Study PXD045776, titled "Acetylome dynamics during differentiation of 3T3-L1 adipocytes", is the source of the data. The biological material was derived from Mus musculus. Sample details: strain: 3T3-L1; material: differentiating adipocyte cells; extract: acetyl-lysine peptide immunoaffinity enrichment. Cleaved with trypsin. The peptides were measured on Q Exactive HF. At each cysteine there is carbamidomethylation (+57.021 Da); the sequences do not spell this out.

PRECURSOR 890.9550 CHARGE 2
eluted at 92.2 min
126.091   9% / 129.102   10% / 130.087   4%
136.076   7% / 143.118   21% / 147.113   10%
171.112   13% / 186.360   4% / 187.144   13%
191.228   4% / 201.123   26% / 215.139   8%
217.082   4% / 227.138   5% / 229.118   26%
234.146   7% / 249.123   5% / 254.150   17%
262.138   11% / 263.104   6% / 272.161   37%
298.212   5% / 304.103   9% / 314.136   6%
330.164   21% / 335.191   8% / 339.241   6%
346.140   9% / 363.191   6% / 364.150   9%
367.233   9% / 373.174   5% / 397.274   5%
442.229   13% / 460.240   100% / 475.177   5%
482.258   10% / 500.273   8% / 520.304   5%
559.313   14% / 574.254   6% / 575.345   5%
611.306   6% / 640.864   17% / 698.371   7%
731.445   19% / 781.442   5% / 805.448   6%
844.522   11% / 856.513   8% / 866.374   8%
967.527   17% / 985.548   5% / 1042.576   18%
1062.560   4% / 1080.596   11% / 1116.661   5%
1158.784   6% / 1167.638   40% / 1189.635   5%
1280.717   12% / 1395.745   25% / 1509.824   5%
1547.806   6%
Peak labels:
147.113: y1 +K
262.138: y2 +D
363.191: y3 +T
460.240: y4 +P
559.313: y5 +V
856.513: y7 +LK(prop)
985.548: y8 +E
1042.576: y9 +G
1189.635: y10 +F
229.118: b2 +VE
129.102: y1-H2O
130.087: y1-NH3
442.229: y4-H2O
967.527: y8-H2O
574.254: b5-H2O
201.123: a2
314.136: internal-PTD
346.140: internal-FDT-H2O
364.150: internal-FDT
Best candidate: VEFDTFGELK(prop)VPTDK
Confidence: high, 90%
Could also be: n/a
Molecular formula: C82H125N17O27
Monoisotopic mass: 1779.8931 Da
Precursor error: +1.3 ppm
Bond coverage: 10 of 14
Neutral mass: 1779.895 Da